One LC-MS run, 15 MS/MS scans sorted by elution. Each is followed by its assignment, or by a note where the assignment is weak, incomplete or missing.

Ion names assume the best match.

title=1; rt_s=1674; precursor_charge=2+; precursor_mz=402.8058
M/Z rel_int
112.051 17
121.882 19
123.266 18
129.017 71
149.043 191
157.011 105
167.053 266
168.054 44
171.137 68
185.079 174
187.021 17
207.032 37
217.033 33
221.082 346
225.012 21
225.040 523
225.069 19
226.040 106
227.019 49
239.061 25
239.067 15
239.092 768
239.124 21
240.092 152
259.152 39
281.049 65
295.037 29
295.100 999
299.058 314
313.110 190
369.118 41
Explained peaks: -
Candidates, best first: no confident match

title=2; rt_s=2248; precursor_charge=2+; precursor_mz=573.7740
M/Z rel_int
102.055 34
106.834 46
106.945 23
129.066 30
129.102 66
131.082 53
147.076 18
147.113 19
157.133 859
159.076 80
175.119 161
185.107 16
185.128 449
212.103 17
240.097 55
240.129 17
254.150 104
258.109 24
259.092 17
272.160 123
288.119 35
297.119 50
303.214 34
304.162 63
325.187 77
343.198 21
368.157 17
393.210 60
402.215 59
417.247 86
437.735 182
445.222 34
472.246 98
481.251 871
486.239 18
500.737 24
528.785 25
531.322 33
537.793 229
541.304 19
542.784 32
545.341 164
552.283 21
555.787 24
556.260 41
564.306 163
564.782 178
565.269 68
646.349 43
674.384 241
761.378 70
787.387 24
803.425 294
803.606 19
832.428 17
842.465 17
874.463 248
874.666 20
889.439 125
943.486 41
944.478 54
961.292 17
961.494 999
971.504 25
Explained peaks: -
Candidates, best first: no confident match
Part of the spectrum fits: ALSAEEKIER, 2+, precursor 573.31. Ions: 175.119 (y1), 185.128 (b2), 272.160 (b3), 304.162 (y2), 343.198 (b4), 417.247 (y3), 545.341 (y4), 674.384 (y5), 803.425 (y6), 842.465 (b8), 874.463 (y7), 961.494 (y8), 971.504 (b9)

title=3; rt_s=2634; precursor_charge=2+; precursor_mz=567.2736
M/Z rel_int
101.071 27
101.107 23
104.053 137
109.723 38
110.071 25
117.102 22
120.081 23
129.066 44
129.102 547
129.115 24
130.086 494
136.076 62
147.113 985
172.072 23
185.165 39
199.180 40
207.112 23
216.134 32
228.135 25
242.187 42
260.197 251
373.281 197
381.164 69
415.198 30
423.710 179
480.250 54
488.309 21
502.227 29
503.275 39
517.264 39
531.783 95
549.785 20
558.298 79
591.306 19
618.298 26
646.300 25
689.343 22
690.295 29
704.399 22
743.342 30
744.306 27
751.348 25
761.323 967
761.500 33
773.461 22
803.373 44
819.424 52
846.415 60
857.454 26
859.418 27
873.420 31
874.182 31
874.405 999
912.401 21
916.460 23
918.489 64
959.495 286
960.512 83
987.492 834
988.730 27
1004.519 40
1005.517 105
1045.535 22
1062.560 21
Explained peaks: -
Candidates, best first: not identified

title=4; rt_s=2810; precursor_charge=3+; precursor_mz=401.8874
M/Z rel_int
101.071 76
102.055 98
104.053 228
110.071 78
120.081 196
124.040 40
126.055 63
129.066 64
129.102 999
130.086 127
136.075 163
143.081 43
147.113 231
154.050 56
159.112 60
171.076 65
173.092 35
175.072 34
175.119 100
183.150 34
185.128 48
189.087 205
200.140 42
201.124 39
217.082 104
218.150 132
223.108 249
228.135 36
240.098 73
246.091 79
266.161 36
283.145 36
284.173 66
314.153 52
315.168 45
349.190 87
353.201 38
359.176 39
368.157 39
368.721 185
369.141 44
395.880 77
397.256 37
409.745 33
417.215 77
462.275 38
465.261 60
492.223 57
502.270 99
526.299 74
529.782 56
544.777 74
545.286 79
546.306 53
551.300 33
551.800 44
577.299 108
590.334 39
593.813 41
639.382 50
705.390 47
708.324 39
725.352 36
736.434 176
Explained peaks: 101.071 (a1), 102.055 (Imm-E), 104.053 (Imm-M), 129.102 (y1-H2O), 130.086 (y1-NH3), 147.113 (y1), 200.140 (y2-H2O), 201.124 (y2-NH3), 218.150 (y2), 240.098 (b2-NH3), 349.190 (y3), 353.201 (y6(2+)), 368.157 (b3-H2O), 369.141 (b3-NH3), 395.880 (precursor-H2O(3+)), 409.745 (y7(2+)), 462.275 (y4), 465.261 (y8-H2O(2+)), 529.782 (y9-NH3(2+)), 577.299 (y5), 705.390 (y6), 725.352 (b6-NH3)
Candidates, best first: {"QQELKDLMAK": "90%"}

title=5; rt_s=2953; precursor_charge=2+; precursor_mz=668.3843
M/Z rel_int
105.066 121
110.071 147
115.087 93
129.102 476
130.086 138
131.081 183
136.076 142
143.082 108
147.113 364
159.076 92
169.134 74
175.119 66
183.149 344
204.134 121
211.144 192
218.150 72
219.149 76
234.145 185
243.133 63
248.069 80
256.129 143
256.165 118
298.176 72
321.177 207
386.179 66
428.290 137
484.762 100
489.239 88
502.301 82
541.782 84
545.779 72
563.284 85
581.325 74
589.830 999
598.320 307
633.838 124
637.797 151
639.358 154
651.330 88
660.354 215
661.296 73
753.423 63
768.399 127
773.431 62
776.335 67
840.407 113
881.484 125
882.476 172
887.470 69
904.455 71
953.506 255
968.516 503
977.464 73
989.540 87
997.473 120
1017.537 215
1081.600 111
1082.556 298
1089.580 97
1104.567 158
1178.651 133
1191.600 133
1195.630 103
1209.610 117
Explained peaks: 129.102 (y1-H2O), 130.086 (y1-NH3), 147.113 (y1), 502.301 (y9-H2O(2+)), 563.284 (b5)
Candidates, best first: {"KGEFTTTLPTLK": "55%", "RVVFTMGKGGVGK": "10%"}
More than one sequence is compatible with the scan.
Probably mixed in: SAPISLEHGLQGK, 2+, precursor 668.87. Ions: 159.076 (b2), 204.134 (y2), 256.129 (b3), 639.358 (y6), 768.399 (y7), 881.484 (y8), 968.516 (y9), 1081.600 (y10), 1178.651 (y11)

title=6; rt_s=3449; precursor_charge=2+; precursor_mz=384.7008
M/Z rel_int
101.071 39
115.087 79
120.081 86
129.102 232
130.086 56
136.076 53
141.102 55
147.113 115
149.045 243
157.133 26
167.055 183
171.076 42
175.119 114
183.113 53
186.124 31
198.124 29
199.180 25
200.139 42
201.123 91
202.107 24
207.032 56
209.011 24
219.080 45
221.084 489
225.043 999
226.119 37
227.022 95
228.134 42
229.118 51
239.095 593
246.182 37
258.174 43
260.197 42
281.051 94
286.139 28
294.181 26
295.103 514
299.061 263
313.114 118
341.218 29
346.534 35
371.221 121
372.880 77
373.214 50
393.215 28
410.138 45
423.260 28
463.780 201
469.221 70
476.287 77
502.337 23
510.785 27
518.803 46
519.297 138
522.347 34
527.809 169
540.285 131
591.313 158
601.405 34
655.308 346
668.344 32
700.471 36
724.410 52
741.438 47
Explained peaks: -
Candidates, best first: not identified

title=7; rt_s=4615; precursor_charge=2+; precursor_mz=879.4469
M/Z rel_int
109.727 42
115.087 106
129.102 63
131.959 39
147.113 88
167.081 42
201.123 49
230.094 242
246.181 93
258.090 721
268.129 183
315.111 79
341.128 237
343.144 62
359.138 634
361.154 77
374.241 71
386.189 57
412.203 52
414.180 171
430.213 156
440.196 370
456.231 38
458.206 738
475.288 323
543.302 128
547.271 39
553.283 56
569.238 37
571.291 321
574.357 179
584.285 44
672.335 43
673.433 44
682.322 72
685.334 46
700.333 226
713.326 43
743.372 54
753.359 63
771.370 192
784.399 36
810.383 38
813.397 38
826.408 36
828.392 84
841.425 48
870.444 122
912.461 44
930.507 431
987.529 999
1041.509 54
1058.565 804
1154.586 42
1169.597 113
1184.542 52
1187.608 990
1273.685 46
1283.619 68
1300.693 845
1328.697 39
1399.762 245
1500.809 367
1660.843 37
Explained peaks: -
Candidates, best first: none found

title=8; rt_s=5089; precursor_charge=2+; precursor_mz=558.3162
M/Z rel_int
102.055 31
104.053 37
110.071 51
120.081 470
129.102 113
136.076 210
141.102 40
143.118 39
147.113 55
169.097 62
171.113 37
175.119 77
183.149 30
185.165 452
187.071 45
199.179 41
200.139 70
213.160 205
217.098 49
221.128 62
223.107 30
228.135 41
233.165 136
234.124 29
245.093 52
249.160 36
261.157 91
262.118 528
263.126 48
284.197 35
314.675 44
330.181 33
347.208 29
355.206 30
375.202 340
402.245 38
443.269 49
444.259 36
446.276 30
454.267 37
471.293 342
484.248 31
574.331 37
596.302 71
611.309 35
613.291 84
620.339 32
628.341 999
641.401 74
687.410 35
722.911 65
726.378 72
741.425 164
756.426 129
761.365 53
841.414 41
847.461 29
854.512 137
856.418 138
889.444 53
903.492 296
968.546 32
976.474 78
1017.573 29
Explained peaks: 102.055 (Imm-E), 120.081 (Imm-F), 175.119 (y1), 200.139 (NL-CO internal), 228.135 (NL internal), 234.124 (a2), 245.093 (b2-NH3), 262.118 (b2), 314.675 (y5(2+)), 347.208 (a3), 375.202 (b3), 402.245 (y3), 611.309 (y5-NH3), 628.341 (y5), 741.425 (y6), 854.512 (y7), 968.546 (y8)
Candidates, best first: {"FNLIPELNR": "90%"}
Probably mixed in: VLFDGIPLNK, 2+, precursor 558.33. Ions: 147.113 (y1), 213.160 (b2), 261.157 (y2), 471.293 (y4), 641.401 (y6), 756.426 (y7), 903.492 (y8)

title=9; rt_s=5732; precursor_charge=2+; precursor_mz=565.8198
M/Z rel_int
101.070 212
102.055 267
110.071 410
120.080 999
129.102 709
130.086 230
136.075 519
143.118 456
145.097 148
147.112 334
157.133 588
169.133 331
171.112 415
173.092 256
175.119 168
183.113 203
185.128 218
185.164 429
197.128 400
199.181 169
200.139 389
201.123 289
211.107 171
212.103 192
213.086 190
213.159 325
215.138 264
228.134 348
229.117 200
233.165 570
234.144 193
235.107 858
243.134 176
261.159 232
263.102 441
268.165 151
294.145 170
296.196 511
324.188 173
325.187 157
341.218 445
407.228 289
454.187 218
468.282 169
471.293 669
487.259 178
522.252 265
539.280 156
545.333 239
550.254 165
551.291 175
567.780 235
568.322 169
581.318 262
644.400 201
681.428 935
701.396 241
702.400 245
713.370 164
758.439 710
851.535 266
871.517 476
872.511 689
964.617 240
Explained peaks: -
Candidates, best first: unidentified

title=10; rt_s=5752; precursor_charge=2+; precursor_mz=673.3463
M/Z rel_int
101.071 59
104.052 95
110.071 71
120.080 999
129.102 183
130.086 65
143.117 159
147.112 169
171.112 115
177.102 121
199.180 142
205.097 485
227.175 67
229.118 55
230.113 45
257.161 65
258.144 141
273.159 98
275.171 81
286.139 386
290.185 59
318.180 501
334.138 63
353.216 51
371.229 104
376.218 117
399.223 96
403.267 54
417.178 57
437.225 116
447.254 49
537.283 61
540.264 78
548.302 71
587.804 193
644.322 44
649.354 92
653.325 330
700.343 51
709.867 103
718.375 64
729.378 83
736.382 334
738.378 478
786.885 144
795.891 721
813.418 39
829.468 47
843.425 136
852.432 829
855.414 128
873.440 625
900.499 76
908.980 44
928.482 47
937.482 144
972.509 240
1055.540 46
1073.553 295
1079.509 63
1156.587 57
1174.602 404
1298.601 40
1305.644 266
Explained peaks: -
Candidates, best first: no peptide assigned

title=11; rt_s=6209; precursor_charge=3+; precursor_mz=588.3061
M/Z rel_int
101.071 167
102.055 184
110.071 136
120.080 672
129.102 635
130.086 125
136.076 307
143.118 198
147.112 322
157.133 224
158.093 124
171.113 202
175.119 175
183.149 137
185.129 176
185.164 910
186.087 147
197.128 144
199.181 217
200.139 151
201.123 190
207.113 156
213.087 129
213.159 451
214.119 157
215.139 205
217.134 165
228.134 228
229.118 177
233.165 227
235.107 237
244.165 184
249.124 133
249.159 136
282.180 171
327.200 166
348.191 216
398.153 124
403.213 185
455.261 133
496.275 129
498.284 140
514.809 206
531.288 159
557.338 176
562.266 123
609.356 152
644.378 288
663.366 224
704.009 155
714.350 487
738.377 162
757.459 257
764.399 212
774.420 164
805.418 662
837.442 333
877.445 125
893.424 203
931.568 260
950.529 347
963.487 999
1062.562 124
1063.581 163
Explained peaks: -
Candidates, best first: unidentified

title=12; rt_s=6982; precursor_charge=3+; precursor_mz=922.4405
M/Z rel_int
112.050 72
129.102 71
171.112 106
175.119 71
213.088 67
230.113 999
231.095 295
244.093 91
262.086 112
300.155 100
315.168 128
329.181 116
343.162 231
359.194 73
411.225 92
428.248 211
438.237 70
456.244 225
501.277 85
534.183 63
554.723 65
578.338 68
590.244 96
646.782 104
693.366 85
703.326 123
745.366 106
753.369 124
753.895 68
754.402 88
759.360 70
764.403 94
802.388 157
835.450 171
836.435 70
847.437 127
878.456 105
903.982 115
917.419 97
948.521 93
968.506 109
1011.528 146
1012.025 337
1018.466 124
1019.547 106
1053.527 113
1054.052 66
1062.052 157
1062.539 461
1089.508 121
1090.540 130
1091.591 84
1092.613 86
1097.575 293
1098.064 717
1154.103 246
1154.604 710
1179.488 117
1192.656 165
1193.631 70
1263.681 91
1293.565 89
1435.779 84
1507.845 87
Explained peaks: 175.119 (y1), 315.168 (a3), 343.162 (b3), 359.194 (y7-NH3(2+)), 411.225 (y8(2+)), 968.506 (y9), 1011.528 (y18(2+)), 1012.025 (y18(2+)+i), 1053.527 (y19-NH3(2+)), 1062.052 (y19(2+)), 1090.540 (y20(2+))
Candidates, best first: {"DVQENGTITDMNGFFKFSVSSSKAR": "75%"}
Probably mixed in: IGEGVIATSELADAATATAAIAADKFQR, 3+, precursor 921.15. Ions: 171.112 (b2), 300.155 (b3), 456.244 (b5), 578.338 (y4), 693.366 (y5), 764.403 (y6), 948.521 (y8)

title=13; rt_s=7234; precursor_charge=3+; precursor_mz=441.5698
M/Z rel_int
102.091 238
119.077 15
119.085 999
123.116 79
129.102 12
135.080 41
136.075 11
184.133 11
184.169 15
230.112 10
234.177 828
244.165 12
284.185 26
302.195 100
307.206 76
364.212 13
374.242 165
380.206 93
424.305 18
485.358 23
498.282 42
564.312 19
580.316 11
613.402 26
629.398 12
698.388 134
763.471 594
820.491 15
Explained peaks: -
Candidates, best first: unassigned

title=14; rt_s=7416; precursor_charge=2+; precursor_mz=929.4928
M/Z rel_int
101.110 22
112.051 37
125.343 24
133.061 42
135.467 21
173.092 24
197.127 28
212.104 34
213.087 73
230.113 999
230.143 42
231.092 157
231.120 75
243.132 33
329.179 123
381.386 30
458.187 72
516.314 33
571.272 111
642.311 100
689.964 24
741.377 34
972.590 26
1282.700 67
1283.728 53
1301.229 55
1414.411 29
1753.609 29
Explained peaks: -
Candidates, best first: no confident match

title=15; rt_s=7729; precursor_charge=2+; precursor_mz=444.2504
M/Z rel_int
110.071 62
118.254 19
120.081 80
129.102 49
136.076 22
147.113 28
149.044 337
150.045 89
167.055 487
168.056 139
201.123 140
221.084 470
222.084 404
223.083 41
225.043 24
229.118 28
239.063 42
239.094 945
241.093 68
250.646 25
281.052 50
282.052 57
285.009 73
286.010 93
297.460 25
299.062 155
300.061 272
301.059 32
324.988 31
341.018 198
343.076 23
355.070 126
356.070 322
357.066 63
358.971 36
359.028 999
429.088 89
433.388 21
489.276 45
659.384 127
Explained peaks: -
Candidates, best first: no confident match

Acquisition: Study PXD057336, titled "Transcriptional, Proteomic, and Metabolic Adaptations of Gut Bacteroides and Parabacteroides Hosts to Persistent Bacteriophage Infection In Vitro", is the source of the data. The peptides come from proteins digested with trypsin. How were the spectra acquired? On Orbitrap Exploris 480, using HCD.